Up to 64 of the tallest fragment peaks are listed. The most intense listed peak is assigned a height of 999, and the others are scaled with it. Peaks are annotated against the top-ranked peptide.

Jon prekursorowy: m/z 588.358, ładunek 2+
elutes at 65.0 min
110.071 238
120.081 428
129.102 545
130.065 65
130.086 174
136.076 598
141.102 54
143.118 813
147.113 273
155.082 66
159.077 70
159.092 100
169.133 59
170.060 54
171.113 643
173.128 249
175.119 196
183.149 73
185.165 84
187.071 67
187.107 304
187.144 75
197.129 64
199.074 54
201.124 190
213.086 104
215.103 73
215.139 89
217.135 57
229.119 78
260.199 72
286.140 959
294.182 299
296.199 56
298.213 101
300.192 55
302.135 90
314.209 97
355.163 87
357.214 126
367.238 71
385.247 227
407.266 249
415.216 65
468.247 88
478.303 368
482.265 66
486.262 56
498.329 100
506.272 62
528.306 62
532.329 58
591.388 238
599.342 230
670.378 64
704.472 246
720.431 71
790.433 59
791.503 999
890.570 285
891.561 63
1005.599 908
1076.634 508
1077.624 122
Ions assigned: {"y1": 147.113, "y2": 294.182, "y3": 407.266, "y4": 478.303, "y5": 591.388, "y5(2+)": 296.199, "y6": 704.472, "y7": 791.503, "y8": 890.570, "y9": 1005.599, "y10": 1076.634, "b2": 171.113, "b3": 286.140, "y1-H2O": 129.102, "y1-NH3": 130.086, "a2": 143.118, "int(AN[+0.9840]-CO)": 159.077, "int(SL-CO)": 173.128, "int(AN[+0.9840])": 187.071, "int(VS)": 187.107, "int(SL)": 201.124, "int(N[+0.9840]V)": 215.103, "int(LLA)": 298.213, "int(VSL)": 300.192, "int(N[+0.9840]VS)": 302.135, "int(SLL)": 314.209, "int(SLLA)": 385.247, "int(N[+0.9840]VSL)": 415.216, "imm(F)": 120.081}
Candidates, best first:
  VAN[+0.9840]VSLLALFK | 99%
Theoretical neutral mass: 1174.6962 Da
Matched intensity: 73%
Backbone bonds with an ion: 10 of 10
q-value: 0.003
Observed mass: 1174.701 Da
Order not fixed by the main ion series: none

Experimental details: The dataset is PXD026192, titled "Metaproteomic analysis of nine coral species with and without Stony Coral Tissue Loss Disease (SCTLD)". Sample details: organism: Pseudodiploria clivosa; material: coral nubbin (tissue with skeleton). Cleavage enzyme: trypsin. Measured on Orbitrap Fusion Lumos.